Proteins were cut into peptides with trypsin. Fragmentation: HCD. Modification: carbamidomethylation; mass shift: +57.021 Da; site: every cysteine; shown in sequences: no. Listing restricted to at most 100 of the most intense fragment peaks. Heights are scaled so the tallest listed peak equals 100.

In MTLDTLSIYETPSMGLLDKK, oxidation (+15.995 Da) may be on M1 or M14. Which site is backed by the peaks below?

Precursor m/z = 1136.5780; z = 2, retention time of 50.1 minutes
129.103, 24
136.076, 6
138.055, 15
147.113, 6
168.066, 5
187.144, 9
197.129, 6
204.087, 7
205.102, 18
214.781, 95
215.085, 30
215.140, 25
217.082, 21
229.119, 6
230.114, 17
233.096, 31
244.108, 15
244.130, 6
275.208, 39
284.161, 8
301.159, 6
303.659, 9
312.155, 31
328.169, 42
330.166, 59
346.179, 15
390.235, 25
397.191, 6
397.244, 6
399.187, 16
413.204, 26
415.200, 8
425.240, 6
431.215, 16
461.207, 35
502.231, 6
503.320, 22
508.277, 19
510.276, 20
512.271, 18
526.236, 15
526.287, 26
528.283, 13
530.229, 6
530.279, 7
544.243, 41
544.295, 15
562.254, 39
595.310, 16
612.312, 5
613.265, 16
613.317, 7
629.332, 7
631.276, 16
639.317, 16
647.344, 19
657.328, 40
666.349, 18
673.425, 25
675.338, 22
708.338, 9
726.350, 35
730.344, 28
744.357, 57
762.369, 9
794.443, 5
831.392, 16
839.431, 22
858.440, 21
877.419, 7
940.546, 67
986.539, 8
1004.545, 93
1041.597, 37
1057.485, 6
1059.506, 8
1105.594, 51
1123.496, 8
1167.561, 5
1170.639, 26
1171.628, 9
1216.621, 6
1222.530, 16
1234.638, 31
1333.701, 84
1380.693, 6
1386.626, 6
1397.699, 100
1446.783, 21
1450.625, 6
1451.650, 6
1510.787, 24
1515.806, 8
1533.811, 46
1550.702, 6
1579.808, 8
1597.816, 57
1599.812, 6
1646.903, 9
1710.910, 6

A modification at M14 accounts for y9 at 1004.545, y12 at 1397.699 and y14 at 1597.816, whereas one at M1 does not. The modification sits at M14, so the peptide is MTLDTLSIYETPSM[+15.9949]GLLDKK.

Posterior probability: 99%
Identified fragments: 147.113 = y1, 275.208 = y2, 390.235 = y3, 503.320 = y4, 673.425 = y6, 1004.545 = y9, 1105.594 = y10, 1234.638 = y11, 1397.699 = y12, 1510.787 = y13, 1597.816 = y14, 1710.910 = y15, 233.096 = b2, 346.179 = b3, 461.207 = b4, 562.254 = b5, 675.338 = b6, 762.369 = b7, 1167.561 = b10, 129.103 = y1-H2O, 940.546 = y9-CH4SO, 986.539 = y9-H2O, 1041.597 = y10-CH4SO, 544.295 = y10-H2O^2+, 1170.639 = y11-CH4SO, 1216.621 = y11-H2O, 1333.701 = y12-CH4SO, 1446.783 = y13-CH4SO, 1533.811 = y14-CH4SO, 1579.808 = y14-H2O, 1646.903 = y15-CH4SO, 215.085 = b2-H2O, 328.169 = b3-H2O, 544.243 = b5-H2O, 657.328 = b6-H2O, 744.357 = b7-H2O, 205.102 = a2, 647.344 = a6, 187.144 = internal TL-CO, 197.129 = internal TL-H2O, 215.140 = internal TL, 217.082 = internal DT, 229.119 = internal LD, 244.130 = internal DK, 312.155 = internal TLD-H2O, 330.166 = internal TLD, 431.215 = internal TLDT, 502.231 = internal PSM[+15.9949]GL, 136.076 = immonium Y